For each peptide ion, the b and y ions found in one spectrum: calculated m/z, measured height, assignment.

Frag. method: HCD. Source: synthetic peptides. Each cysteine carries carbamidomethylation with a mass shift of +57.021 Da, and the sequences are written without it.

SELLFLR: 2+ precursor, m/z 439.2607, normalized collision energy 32
moz 175.119 height 2800 id y1
moz 217.082 height 7202 id b2
moz 274.681 height 100 id y4^2
moz 288.203 height 900 id y2
moz 330.166 height 1200 id b3
moz 435.271 height 6201 id y3
moz 548.355 height 7798 id y4
moz 661.440 height 10000 id y5
moz 790.482 height 400 id y6

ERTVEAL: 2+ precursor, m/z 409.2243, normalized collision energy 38
moz 132.102 height 7202 id y1
moz 203.139 height 1600 id y2
moz 286.151 height 1500 id b2
moz 387.199 height 1899 id b3
moz 486.267 height 3501 id b4
moz 615.310 height 10000 id b5
moz 686.347 height 1200 id b6

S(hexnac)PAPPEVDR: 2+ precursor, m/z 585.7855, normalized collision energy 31
moz 175.119 height 900 id y1
moz 308.158 height 300 id y5^2
moz 356.685 height 10000 id y6^2
moz 389.214 height 400 id y3
moz 392.203 height 900 id y7^2
moz 440.730 height 1000 id y8^2
moz 518.257 height 100 id y4
moz 615.310 height 2500 id y5
moz 712.362 height 6299 id y6
moz 783.400 height 2400 id y7

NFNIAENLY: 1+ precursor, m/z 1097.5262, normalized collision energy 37
moz 182.081 height 100 id y1
moz 262.119 height 10000 id b2
moz 295.165 height 200 id y2
moz 376.162 height 6299 id b3
moz 489.246 height 1000 id b4
moz 560.283 height 200 id b5
moz 689.325 height 100 id b6

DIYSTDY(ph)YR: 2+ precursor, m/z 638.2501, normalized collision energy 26
moz 175.119 height 1400 id y1
moz 229.118 height 5200 id b2
moz 338.182 height 2600 id y2
moz 392.182 height 1300 id b3
moz 399.147 height 400 id y5^2
moz 479.214 height 500 id b4
moz 524.195 height 4800 id y7^2
moz 580.737 height 200 id y8^2
moz 581.212 height 1100 id y3
moz 696.239 height 2800 id y4
moz 797.287 height 6001 id y5
moz 884.319 height 10000 id y6
moz 1047.382 height 8398 id y7

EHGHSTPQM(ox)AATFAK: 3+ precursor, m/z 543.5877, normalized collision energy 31
moz 147.113 height 2100 id y1
moz 218.150 height 2000 id y2
moz 231.098 height 100 id b4^2
moz 267.109 height 1801 id b2
moz 274.614 height 400 id b5^2
moz 324.130 height 600 id b3
moz 325.138 height 600 id b6^2
moz 365.218 height 1500 id y3
moz 373.664 height 600 id b7^2
moz 378.191 height 300 id y7^2
moz 437.694 height 2800 id b8^2
moz 442.221 height 400 id y8^2
moz 461.189 height 1801 id b4
moz 466.266 height 2200 id y4
moz 490.747 height 10000 id y9^2
moz 511.211 height 1400 id b9^2
moz 537.303 height 3401 id y5
moz 546.730 height 700 id b10^2
moz 548.221 height 900 id b5
moz 582.249 height 300 id b11^2
moz 608.340 height 6299 id y6
moz 632.772 height 200 id b12^2
moz 649.269 height 3000 id b6
moz 653.316 height 100 id y12^2
moz 681.827 height 400 id y13^2
moz 746.322 height 300 id b7
moz 750.357 height 100 id y14^2
moz 755.376 height 4600 id y7
moz 874.380 height 600 id b8
moz 883.434 height 1100 id y8
moz 980.487 height 1400 id y9
moz 1168.567 height 200 id y11

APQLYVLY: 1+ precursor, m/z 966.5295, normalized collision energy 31
moz 169.097 height 778 id b2
moz 182.081 height 222 id y1
moz 295.165 height 1111 id y2
moz 297.156 height 6333 id b3
moz 410.240 height 10000 id b4
moz 573.303 height 9556 id b5
moz 672.372 height 6665 id b6
moz 785.456 height 1222 id b7

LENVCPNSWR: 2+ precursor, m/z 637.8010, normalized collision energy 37
moz 175.119 height 2400 id y1
moz 243.134 height 4199 id b2
moz 330.167 height 300 id y5^2
moz 357.177 height 3201 id b3
moz 361.198 height 600 id y2
moz 410.182 height 300 id y6^2
moz 448.230 height 1200 id y3
moz 456.245 height 600 id b4
moz 562.273 height 600 id y4
moz 659.326 height 10000 id y5
moz 819.357 height 6499 id y6
moz 918.425 height 1899 id y7
moz 1032.468 height 3101 id y8
moz 1161.511 height 600 id y9

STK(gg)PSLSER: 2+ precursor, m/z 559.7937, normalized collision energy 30
moz 175.119 height 300 id y1
moz 189.087 height 200 id b2
moz 344.685 height 100 id y6^2
moz 391.194 height 200 id y3
moz 431.225 height 2400 id b3
moz 465.754 height 2800 id y7^2
moz 504.278 height 100 id y4
moz 516.278 height 200 id y8^2
moz 591.310 height 300 id y5
moz 688.362 height 10000 id y6
moz 930.500 height 600 id y7

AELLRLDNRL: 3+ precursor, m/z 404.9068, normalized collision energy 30
moz 201.087 height 1500 id b2
moz 393.733 height 900 id y6^2
moz 402.246 height 2600 id y3
moz 450.275 height 5801 id y7^2
moz 506.817 height 10000 id y8^2
moz 517.273 height 400 id y4
moz 571.338 height 3899 id y9^2
moz 630.357 height 500 id y5

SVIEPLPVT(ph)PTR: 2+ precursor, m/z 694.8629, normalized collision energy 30
moz 175.119 height 300 id y1
moz 187.108 height 3501 id b2
moz 300.192 height 3999 id b3
moz 373.219 height 1700 id y3
moz 375.681 height 3101 id y6^2
moz 429.234 height 1700 id b4
moz 432.223 height 300 id y7^2
moz 480.749 height 3401 id y8^2
moz 526.287 height 300 id b5
moz 545.271 height 500 id y9^2
moz 554.233 height 200 id y4
moz 601.813 height 100 id y10^2
moz 639.371 height 300 id b6
moz 750.355 height 5098 id y6
moz 960.491 height 10000 id y8
moz 1089.534 height 300 id y9
moz 1202.618 height 800 id y10

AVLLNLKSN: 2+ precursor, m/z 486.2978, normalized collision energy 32
moz 133.061 height 1000 id y1
moz 171.113 height 10000 id b2
moz 220.093 height 400 id y2
moz 284.197 height 4500 id b3
moz 348.188 height 4900 id y3
moz 461.272 height 3101 id y4
moz 575.315 height 7598 id y5
moz 688.399 height 6099 id y6
moz 801.483 height 5098 id y7

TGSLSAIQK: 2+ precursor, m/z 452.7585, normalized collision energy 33
moz 147.113 height 2400 id y1
moz 159.076 height 7798 id b2
moz 230.150 height 200 id y4^2
moz 246.108 height 3501 id b3
moz 275.171 height 4700 id y2
moz 330.208 height 200 id y6^2
moz 359.193 height 1400 id b4
moz 388.255 height 2800 id y3
moz 459.293 height 2600 id y4
moz 517.262 height 200 id b6
moz 546.325 height 10000 id y5
moz 659.409 height 3101 id y6
moz 746.441 height 3899 id y7
moz 803.462 height 3201 id y8

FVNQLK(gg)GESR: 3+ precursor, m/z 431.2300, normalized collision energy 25
moz 175.119 height 300 id y1
moz 247.144 height 1899 id b2
moz 262.151 height 1600 id y2
moz 345.680 height 3501 id y5^2
moz 361.187 height 500 id b3
moz 391.194 height 600 id y3
moz 402.222 height 1200 id y6^2
moz 422.737 height 300 id b6^2
moz 448.215 height 10000 id y4
moz 466.251 height 2200 id y7^2
moz 489.246 height 1400 id b4
moz 523.273 height 5498 id y8^2
moz 572.807 height 1500 id y9^2
moz 602.330 height 1400 id b5
moz 690.353 height 2600 id y5
moz 803.437 height 2000 id y6
moz 931.496 height 200 id y7